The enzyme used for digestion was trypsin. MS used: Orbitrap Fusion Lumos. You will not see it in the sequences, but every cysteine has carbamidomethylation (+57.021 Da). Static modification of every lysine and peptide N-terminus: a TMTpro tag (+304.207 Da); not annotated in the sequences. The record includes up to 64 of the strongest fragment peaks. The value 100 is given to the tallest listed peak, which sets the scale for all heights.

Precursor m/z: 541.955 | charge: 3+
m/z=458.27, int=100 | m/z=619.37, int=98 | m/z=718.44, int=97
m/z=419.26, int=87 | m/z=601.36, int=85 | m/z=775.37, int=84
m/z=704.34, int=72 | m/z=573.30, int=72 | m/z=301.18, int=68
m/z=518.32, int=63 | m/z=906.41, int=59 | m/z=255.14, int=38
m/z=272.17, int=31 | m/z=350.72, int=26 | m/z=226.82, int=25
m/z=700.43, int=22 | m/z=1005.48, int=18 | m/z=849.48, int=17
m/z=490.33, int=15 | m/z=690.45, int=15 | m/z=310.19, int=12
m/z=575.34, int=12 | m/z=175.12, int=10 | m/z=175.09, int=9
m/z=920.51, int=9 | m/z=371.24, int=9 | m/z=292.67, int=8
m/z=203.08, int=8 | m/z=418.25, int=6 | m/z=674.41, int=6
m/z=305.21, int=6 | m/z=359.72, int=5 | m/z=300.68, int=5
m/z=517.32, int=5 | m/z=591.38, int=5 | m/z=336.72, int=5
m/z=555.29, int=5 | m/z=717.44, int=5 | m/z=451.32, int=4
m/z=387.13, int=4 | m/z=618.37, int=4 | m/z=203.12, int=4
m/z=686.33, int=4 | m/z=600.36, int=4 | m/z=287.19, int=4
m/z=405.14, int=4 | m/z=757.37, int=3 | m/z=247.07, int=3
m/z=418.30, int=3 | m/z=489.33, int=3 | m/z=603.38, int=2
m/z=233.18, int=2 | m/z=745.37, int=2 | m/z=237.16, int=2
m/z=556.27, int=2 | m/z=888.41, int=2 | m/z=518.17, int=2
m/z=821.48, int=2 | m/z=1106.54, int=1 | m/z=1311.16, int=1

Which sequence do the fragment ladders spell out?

The precursor m/z of 541.955 at charge 3+ translates to a neutral mass of 1622.843 Da.

y series, read from the C-terminus, starting from water plus a proton (19.018):
y1 175.12: +156.10 = R
y2 272.17: +97.05 = P
y3 371.24: +99.07 = V
y4 458.27: +87.03 = S
y5 573.30: +115.03 = D
y6 704.34: +131.04 = M
y7 775.37: +71.03 = A
y8 906.41: +131.04 = M
y9 1005.48: +99.07 = V
From the last y ion up to MH+: 618.37 = a gap, left open

b-ion ladder, read starting at the N-terminus, from a single proton (1.007):
b1 419.26: +418.25 = N with the terminal +304.21
b2 518.32: +99.06 = V
b3 619.37: +101.05 = T
b4 718.44: +99.07 = V
b5 849.48: +131.04 = M
b6 920.51: +71.03 = A

The matched peptide is NVTVMAMDSVPR, calculated mass 1622.844 Da.

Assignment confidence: almost certain
Interpreted peaks: 458.27 (y4), 619.37 (b3), 718.44 (b4), 419.26 (b1), 601.36 (b3-H2O), 775.37 (y7), 704.34 (y6), 573.30 (y5), 518.32 (b2), 906.41 (y8), 255.14 (y2-NH3), 272.17 (y2), 700.43 (b4-H2O), 1005.48 (y9), 849.48 (b5), 490.33 (a2), 690.45 (a4), 175.12 (y1), 175.09 (int MA-CO), 920.51 (b6), 371.24 (y3), 203.08 (int MA), 305.21 (tag ion), 591.38 (a3), 555.29 (y5-H2O), 686.33 (y6-H2O), 405.14 (int AMDS), 757.37 (y7-H2O), 247.07 (int MD), 556.27 (y5-NH3), 888.41 (y8-H2O)